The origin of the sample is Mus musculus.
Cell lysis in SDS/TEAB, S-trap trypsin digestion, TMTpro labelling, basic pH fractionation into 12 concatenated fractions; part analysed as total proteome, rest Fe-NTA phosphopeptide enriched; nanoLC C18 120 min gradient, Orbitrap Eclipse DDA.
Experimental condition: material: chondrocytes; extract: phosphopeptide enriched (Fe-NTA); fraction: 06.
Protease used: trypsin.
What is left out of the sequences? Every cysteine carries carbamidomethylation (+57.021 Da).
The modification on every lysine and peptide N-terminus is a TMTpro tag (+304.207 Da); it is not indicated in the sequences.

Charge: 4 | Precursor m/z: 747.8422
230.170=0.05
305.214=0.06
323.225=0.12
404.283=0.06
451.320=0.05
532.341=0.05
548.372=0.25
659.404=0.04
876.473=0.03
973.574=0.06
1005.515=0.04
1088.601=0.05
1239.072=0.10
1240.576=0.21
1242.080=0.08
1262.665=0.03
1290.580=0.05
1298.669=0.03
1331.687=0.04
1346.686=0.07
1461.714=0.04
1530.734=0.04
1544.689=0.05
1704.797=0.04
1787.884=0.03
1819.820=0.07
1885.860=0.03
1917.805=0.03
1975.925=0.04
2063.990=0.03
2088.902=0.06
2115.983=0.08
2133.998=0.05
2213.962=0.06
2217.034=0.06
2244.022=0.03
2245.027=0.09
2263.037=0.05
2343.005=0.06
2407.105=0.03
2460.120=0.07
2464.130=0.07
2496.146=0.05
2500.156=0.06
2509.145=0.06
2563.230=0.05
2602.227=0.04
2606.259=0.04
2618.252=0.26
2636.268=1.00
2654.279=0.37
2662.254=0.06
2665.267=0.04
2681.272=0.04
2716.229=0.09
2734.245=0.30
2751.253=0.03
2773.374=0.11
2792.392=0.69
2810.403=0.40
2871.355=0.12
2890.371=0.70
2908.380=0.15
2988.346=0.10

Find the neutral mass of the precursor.
Neutral mass: 2987.340 Da; formula: (m/z − 1.00728) × 4.

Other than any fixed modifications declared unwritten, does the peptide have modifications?
The answer is yes: phosphorylation on S9 and phosphorylation on S16.

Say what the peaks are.
ion	m/z
y1	451.32
y2	548.37
b1	404.28
b2	532.34
b5	876.47
b6	1005.52
b8	1262.67
b10	1544.69
b13	1917.81
y3-H2O	659.40
y6-H3PO4	973.57
y7-H3PO4	1088.60
y9-H3PO4	1346.69
y10-H3PO4	1461.71
y13-H3PO4	1885.86
b9-H3PO4	1331.69
b12-H3PO4	1704.80
b13-H3PO4	1819.82
b14-H3PO4	1975.93
b16-H3PO4	2213.96
b17-H3PO4	2343.01
precursor	2988.35
whole tag	305.21

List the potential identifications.
VQSQEETRS[+79.9663]DEEDRAS[+79.9663]EPK [good] / VQSQEET[+79.9663]RSDEEDRAS[+79.9663]EPK [speculative]
The site of the modification is ambiguous.

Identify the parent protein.
Zinc finger CCCH domain-containing protein 18 (Zc3h18, Q0P678), residues 56 to 74.